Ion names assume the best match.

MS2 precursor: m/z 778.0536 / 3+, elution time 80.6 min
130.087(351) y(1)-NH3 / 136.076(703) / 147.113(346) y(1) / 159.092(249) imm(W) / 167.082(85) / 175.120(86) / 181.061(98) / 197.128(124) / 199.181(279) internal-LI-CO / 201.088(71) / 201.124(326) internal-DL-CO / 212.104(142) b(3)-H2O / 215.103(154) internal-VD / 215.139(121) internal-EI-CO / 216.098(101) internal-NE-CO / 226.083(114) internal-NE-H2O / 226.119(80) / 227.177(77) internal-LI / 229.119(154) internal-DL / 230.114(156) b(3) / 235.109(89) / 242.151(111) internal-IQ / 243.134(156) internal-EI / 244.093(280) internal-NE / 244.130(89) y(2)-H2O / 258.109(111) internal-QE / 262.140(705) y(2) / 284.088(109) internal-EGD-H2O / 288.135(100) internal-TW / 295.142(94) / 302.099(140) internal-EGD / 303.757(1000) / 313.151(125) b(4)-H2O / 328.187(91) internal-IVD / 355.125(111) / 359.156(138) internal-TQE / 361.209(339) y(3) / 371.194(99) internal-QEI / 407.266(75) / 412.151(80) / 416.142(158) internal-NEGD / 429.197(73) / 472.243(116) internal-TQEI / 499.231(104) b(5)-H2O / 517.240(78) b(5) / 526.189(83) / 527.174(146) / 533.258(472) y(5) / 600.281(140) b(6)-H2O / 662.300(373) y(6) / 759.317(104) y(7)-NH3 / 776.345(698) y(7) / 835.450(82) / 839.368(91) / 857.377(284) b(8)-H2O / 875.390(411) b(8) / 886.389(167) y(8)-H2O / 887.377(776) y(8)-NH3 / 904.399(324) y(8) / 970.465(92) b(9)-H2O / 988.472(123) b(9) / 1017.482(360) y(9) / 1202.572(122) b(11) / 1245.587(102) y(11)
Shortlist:
* AGTTWTQEIVDLIQNEGDVDK: 99%
Modifications: none
Theoretical neutral mass: 2331.1230 Da
Explained intensity: 76%
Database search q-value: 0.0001
From protein: Sulfotransferase (SULT1C4, A0A5F5PUX8)
Residues: 52-72
Stretches of unproven order: A1-T3, T4-W5, T6-E8, G17-D18

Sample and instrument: The origin of the sample is Equus caballus. Sample conditions: material: dental pulp of cheek tooth; extract: guanidine hydrochloride extract. Digestion: trypsin. The mass spectrometer was Q Exactive HF.